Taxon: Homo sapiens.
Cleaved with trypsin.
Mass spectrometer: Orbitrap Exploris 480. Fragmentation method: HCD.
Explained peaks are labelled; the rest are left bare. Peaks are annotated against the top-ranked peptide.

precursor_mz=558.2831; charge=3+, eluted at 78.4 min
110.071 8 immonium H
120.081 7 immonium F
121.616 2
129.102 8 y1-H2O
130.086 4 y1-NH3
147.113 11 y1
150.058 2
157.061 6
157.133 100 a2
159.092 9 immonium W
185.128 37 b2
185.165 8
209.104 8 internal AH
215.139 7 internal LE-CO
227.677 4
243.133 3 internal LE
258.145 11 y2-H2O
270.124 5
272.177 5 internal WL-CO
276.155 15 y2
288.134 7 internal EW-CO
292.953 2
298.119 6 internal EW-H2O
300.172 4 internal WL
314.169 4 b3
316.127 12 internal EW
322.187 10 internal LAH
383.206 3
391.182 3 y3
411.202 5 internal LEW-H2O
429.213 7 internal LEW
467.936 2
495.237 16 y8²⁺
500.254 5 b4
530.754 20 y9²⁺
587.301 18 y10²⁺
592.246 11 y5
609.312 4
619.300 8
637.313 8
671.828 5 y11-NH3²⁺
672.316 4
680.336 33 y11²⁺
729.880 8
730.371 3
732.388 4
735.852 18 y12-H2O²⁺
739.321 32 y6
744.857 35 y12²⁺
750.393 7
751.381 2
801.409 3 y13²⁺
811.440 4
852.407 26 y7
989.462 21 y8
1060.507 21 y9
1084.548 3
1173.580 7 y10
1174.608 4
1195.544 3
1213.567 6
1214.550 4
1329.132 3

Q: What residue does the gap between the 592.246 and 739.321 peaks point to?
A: gap=147.075; residue=phenylalanine (F); residue mass=147.068

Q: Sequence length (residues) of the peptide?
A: 14 residues.

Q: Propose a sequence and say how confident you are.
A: {"ALEWLAHIFSNDEK": "near certain, 99%"}

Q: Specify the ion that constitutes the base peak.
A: You are looking at a2 at m/z 157.133, which corresponds to the first 2 residues (AL), charge 1+, minus CO.

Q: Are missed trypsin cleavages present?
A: No site was missed.

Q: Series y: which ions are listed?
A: y1, y2, y3, y5, y6, y7, y8, y9, y10, y11, y12 and y13.

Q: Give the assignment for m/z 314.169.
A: m/z 314.169 is labelled b3, which refers to the first 3 residues (ALE), charge 1+.